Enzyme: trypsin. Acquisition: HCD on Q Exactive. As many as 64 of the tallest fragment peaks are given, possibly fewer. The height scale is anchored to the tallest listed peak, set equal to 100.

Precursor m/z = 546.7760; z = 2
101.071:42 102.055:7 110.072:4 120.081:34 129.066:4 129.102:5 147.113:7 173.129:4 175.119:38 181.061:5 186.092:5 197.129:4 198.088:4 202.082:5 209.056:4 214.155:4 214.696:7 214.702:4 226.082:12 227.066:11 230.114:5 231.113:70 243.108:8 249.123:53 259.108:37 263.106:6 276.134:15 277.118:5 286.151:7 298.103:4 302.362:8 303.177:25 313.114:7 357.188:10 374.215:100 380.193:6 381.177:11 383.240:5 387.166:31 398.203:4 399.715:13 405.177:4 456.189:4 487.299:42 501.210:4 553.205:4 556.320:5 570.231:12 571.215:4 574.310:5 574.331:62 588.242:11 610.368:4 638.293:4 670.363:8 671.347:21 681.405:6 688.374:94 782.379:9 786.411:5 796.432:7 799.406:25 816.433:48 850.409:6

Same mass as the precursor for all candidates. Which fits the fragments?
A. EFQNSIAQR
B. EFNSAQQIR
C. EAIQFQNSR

EFQNSIAQR (A). Tally of matched b and y ions: 9 for A, 3 for B and 1 for C.

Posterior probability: 99%
Assigned peaks: 101.07 is imm Q, 102.06 is a1, 120.08 is imm F, 175.12 is y1, 202.08 is NS internal, 243.11 is QN internal, 249.12 is a2, 259.11 is b2-18, 276.13 is FQ internal, 277.12 is b2, 286.15 is y2-17, 303.18 is y2, 357.19 is y3-17, 374.22 is y3, 387.17 is b3-18, 399.72 is y7-18^2+, 405.18 is b3, 487.30 is y4, 501.21 is b4-18, 556.32 is y5-18, 574.33 is y5, 588.24 is b5-18, 670.36 is y6-18, 671.35 is y6-17, 688.37 is y6, 799.41 is y7-17, 816.43 is y7